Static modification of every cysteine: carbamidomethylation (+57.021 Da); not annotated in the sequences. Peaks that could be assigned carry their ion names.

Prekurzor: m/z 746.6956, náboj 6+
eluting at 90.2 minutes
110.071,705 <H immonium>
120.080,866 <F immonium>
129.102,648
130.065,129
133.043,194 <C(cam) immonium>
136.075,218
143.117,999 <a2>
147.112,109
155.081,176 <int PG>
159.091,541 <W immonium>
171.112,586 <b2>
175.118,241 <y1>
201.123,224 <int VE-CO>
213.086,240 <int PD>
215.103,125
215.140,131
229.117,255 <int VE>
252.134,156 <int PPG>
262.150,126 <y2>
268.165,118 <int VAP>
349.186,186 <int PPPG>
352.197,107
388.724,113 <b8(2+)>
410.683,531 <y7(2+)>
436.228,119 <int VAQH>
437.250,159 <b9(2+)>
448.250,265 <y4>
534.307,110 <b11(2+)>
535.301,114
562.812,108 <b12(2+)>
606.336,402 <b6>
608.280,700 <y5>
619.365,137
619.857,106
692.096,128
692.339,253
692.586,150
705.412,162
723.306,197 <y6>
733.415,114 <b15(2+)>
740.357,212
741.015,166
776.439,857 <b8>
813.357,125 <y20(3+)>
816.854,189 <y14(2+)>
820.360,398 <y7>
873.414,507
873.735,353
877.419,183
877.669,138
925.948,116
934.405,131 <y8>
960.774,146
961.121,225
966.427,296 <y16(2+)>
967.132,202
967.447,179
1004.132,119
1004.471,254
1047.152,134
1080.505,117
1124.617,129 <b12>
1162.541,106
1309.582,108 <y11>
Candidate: AVVAQHVAPPPGIVEIDSEKFACQWLN[Deamidated]AHFEVNPDCSVSR (good)
Molecular formula: C198H300N54O61S2 | Theoretical neutral mass: 4474.1474 Da | Error: -3.9 ppm | Bonds covered: 18 of 39 | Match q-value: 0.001 | Taxon: Homo sapiens

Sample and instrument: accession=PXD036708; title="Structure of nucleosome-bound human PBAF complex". The sample was prepared from Homo sapiens. Sample conditions: strain: Expi293F; material: purified recombinant PBAF complex bound to acetylated nucleosome; treatment: DSS cross-linking with ADP-BeF3. Proteolysis: trypsin. Precursors were fragmented using HCD; instrument: Q Exactive.